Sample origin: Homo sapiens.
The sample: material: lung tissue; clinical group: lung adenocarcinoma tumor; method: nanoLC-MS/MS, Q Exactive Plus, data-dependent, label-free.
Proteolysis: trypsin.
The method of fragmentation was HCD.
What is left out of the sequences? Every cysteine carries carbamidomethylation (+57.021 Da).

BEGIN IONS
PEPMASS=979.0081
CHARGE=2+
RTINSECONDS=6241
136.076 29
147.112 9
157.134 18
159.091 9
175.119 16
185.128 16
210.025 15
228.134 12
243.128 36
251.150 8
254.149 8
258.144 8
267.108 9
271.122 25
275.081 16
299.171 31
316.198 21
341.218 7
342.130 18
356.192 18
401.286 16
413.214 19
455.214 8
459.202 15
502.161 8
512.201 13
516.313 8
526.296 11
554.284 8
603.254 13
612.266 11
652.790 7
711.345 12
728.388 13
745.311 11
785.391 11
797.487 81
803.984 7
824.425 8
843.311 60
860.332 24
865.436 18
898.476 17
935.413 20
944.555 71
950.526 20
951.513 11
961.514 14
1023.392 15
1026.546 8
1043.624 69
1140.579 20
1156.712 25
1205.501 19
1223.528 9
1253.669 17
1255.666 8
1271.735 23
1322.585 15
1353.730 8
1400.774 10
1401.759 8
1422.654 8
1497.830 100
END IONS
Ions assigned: 157.134 -> a_2, 175.119 -> y_1, 185.128 -> b_2, 228.134 -> int(IN), 275.081 -> int(NC), 299.171 -> b_3, 342.130 -> int(PED), 401.286 -> y_3, 455.214 -> int(PEDI), 459.202 -> b_4, 502.161 -> int(CPED), 516.313 -> y_4, 554.284 -> int(PEDIV), 797.487 -> y_7, 944.555 -> y_8, 1043.624 -> y_9, 1156.712 -> y_10, 1271.735 -> y_11, 1400.774 -> y_12, 1497.830 -> y_13
Top candidate: AINCPEDIVFPALDILR as its M+1 isotope [80%]; else AIN[Deamidated]CPEDIVFPALDILR [10%]
Either deamidation, or the instrument picked a heavier isotope.
Protein: Phospholipase A-2-activating protein (PLAA, Q9Y263)
Location: 602-618
Taxon: Homo sapiens